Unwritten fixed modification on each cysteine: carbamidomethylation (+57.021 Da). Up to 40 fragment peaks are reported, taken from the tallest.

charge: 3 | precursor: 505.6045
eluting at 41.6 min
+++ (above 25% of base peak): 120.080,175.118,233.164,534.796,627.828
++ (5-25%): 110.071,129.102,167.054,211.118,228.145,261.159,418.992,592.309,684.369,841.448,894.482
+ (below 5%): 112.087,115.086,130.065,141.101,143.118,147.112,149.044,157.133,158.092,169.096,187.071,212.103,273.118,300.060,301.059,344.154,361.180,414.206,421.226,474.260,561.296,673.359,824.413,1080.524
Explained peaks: y1 (175.118) | y3 (361.180) | y4 (474.260) | y6 (673.359) | y8 (841.448) | y8(2+) (421.226) | y10(2+) (534.796) | y11(2+) (592.309) | y12(2+) (627.828) | y13(2+) (684.369) | b2 (261.159) | y1-NH3 (158.092) | y2-NH3 (273.118) | y3-NH3 (344.154) | a2 (233.164) | int. PA-CO (141.101) | int. PA (169.096) | int. AD (187.071) | int. AR (228.145) | int. ADAR (414.206) | imm(R-NH3) (112.087) | imm(F) (120.080)
Candidate peptides:
  FLADARPAAQIADR	high
Calculated monoisotopic mass: 1513.8001 Da | Mass error: -5.6 ppm | Intensity explained: 84% | Backbone bonds with an ion: 9 of 13 | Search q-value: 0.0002 | Protein's organism: Nitrospira moscoviensis | Stretches of unproven order: A5-R6, P7-A8, A9-Q10, A12-D13

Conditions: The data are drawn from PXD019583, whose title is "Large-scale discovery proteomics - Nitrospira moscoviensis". The sample is from Nitrospira moscoviensis. The peptides come from proteins digested with trypsin. Spectra from Q Exactive.